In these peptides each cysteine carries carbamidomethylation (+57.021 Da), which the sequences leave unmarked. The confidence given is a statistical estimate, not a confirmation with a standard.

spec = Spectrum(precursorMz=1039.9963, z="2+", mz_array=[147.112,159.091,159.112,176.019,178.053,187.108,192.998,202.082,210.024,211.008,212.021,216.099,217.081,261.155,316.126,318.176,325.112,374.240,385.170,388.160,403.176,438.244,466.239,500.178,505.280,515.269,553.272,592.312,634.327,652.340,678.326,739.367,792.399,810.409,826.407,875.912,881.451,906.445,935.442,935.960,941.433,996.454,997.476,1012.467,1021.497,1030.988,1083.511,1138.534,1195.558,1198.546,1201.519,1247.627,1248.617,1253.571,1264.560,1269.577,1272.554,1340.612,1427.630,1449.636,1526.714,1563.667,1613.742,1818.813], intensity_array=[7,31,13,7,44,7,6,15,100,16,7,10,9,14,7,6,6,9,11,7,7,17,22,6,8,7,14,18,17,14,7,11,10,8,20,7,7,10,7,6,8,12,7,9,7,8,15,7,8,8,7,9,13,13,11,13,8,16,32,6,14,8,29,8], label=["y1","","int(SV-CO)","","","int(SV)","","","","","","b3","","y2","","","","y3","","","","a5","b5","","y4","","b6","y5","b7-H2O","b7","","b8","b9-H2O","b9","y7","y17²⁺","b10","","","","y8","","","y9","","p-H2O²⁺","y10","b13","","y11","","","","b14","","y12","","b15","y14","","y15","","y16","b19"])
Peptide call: GASLHSVSAADAADSFSMLNK (firm)
Mods: none | Calculated monoisotopic mass: 2077.9739 Da | Mass error: +2.0 ppm | Explained intensity: 50% | Measured neutral mass: 2077.978 Da

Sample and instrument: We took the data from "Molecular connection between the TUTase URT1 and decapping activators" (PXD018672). Sample origin: Arabidopsis thaliana. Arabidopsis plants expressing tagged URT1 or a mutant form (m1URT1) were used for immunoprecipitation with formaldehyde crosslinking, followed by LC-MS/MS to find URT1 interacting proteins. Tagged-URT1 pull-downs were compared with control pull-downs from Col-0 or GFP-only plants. The peptides result from digestion with trypsin.